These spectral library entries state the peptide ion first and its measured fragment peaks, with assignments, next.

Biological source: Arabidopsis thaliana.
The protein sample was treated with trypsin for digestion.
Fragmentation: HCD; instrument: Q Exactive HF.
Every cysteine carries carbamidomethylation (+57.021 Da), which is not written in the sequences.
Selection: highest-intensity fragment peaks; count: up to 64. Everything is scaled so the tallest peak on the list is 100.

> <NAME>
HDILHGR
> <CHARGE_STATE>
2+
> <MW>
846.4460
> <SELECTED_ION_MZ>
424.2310
Peak m/z,Abundance,annotation
110.072,100,immonium H
175.119,39,y1
710.394,27,y6
253.093,27,b2
595.367,25,y5
221.961,20,
239.972,17,
393.662,14,
136.076,12,
482.284,11,y4
303.178,10,
416.263,10,
278.023,9,
369.199,8,y3
158.092,8,y1-NH3
631.377,8,
251.150,8,internal LH
129.102,8,
181.109,7,
189.087,7,
348.166,7,b3-H2O
112.087,6,immonium R-NH3
288.203,6,
518.294,6,
246.157,6,
266.959,6,
352.174,6,y3-NH3
232.140,6,y2
322.188,6,
147.044,6,
217.082,5,
101.071,5,
366.178,5,b3
120.081,5,
479.262,4,b4
465.105,4,
417.255,4,
527.292,4,
116.071,4,
651.363,4,
296.033,4,
107.049,4,
138.066,4,
149.023,3,
384.655,3,
408.235,3,
143.118,3,
185.128,3,
201.123,3,
235.082,3,b2-H2O
166.061,3,
463.100,3,
393.161,3,
157.134,3,
414.672,3,
693.365,3,y6-NH3
102.055,3,
115.087,3,
197.128,3,
171.113,3,
154.050,3,
603.307,3,
147.112,3,
426.165,3,
P(correct): 0.99

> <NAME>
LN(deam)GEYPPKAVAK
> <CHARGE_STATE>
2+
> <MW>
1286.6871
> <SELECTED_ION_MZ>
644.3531
Peak m/z,Abundance,annotation
710.455,100,y7
110.072,59,
288.203,32,
302.097,24,internal N(deam)GE
136.076,22,immonium Y
873.514,20,y8
218.150,19,y2
129.102,17,y1-H2O
613.400,16,y6
493.312,14,internal PPKAV
275.124,13,
147.112,13,y1
564.352,13,internal PPKAVA
323.209,12,internal PPK
229.117,12,b2
465.159,12,internal N(deam)GEY
587.805,11,y11(2+)
550.249,11,
175.118,11,
388.256,10,y4
226.155,10,
201.123,10,a2
183.113,10,
355.730,9,y7(2+)
415.182,9,b4
394.170,9,
130.086,9,y1-NH3
710.321,8,
101.072,8,
187.072,7,
588.300,7,
1059.581,7,y10
341.217,7,
392.217,7,
582.357,7,
626.289,7,
520.270,7,
727.417,7,
656.375,7,
247.131,6,
781.323,6,
748.370,6,
245.168,6,
434.240,6,
619.352,6,
514.225,6,
258.100,6,
933.195,6,
506.206,6,
186.087,6,
532.237,6,
228.134,6,
918.388,6,
102.055,6,immonium E
957.454,5,
275.218,5,
286.139,5,b3
230.657,5,
159.532,5,
155.081,5,
177.819,5,
145.061,5,
182.130,5,
171.113,5,
P(correct): 0.99

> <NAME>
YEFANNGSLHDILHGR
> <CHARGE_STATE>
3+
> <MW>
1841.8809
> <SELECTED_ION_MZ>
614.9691
Peak m/z,Abundance,annotation
136.076,100,immonium Y
265.119,51,a2
293.114,41,b2
658.348,32,
710.395,24,y6
110.072,21,immonium H
595.369,20,y5
847.455,20,y7
388.183,18,
369.200,17,y3
482.285,16,y4
424.231,15,y7(2+)
232.141,14,y2
202.085,13,
501.267,10,
609.822,9,y11(2+)
207.113,9,
289.115,9,
456.253,9,
175.119,8,y1
552.800,8,y10(2+)
212.103,8,
649.839,8,
693.866,7,
301.151,7,
484.241,7,
327.203,7,
214.119,6,
360.188,6,
592.796,6,
569.331,6,
456.182,5,
253.094,5,internal HD
213.160,5,
370.177,5,
119.050,5,
1104.598,5,y10
466.229,5,
269.124,5,
227.176,5,internal IL
356.157,4,
606.297,4,
483.273,4,
473.274,4,
199.181,4,internal IL-CO
271.104,4,
235.108,4,
186.124,4,
960.543,4,y8
185.165,4,
402.199,4,
601.308,4,y11-NH3(2+)
649.345,4,
352.165,4,
201.124,3,internal SL
721.327,3,
438.242,3,
597.339,3,
1047.570,3,y9
439.236,3,
384.188,3,
515.284,3,y9-H2O(2+)
685.358,3,
579.315,3,
P(correct): 0.99